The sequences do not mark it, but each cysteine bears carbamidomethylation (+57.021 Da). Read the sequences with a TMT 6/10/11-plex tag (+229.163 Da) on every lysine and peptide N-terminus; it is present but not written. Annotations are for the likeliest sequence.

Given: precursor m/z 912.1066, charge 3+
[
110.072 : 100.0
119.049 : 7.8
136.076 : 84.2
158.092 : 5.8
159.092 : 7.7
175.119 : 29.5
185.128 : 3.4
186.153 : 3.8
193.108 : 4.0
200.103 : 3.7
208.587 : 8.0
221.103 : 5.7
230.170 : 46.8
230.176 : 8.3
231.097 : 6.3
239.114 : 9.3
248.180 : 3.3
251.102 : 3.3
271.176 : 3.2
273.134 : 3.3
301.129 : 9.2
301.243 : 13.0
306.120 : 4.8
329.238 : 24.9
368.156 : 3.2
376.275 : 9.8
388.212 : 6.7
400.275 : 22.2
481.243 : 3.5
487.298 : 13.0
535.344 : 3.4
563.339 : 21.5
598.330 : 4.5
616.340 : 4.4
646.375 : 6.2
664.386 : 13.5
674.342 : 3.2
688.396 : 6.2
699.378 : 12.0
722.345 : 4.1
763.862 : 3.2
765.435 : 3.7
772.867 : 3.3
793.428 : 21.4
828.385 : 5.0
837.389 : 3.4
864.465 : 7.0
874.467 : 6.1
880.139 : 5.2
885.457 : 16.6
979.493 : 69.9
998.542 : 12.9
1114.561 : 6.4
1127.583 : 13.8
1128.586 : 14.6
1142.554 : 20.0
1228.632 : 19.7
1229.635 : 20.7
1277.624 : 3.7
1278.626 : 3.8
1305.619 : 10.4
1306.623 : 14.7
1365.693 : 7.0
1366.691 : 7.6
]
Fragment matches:
* 110.072 = imm. H
* 136.076 = imm. Y
* 158.092 = y1-NH3
* 159.092 = imm. W
* 175.119 = y1
* 185.128 = internal-AL
* 200.103 = internal-QA
* 221.103 = internal-HT-H2O
* 230.170 = whole tag
* 231.097 = internal-TE
* 239.114 = internal-HT
* 271.176 = y2-NH3
* 273.134 = internal-YH-CO
* 301.129 = internal-YH
* 301.243 = a1
* 329.238 = b1
* 368.156 = internal-HTE
* 400.275 = b2
* 481.243 = internal-HTEL
* 487.298 = y4
* 535.344 = a3
* 563.339 = b3
* 598.330 = y5-H2O
* 616.340 = y5
* 646.375 = b4-H2O
* 664.386 = b4
* 699.378 = y6-CH4SO
* 765.435 = a5
* 793.428 = b5
* 864.465 = b6
* 885.457 = y7-CH4SO
* 979.493 = b7
* 998.542 = y8-CH4SO
* 1114.561 = a8
* 1127.583 = y9-CH4SO
* 1128.586 = y9-CH4SO isotope
* 1142.554 = b8
* 1228.632 = y10-CH4SO
* 1229.635 = y10-CH4SO isotope
* 1277.624 = a9
* 1278.626 = a9 isotope
* 1305.619 = b9
* 1306.623 = b9 isotope
* 1365.693 = y11-CH4SO
* 1366.691 = y11-CH4SO isotope
Call: VAYTEADYYHTELWM[+15.9949]EQALR
Estimated confidence: 0.99
Modified residues: oxidation on M15; Molecular formula: C121[13C]4H181N28[15N]O38S; Calculated monoisotopic mass: 2733.2948 Da; Precursor error: +1.2 ppm; Backbone bonds with an ion: 12 of 19; Protein: Prolyl 4-hydroxylase subunit alpha-1 (P4HA1, P13674); Protein positions: 173-192; Taxon: Homo sapiens

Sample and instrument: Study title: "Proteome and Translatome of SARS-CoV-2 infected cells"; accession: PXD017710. The biological material was derived from Homo sapiens. Experimental condition: run type: fraction series; material: cells; fraction: 4. Proteolytic enzyme: trypsin. Precursors were fragmented using HCD; instrument: Q Exactive HF.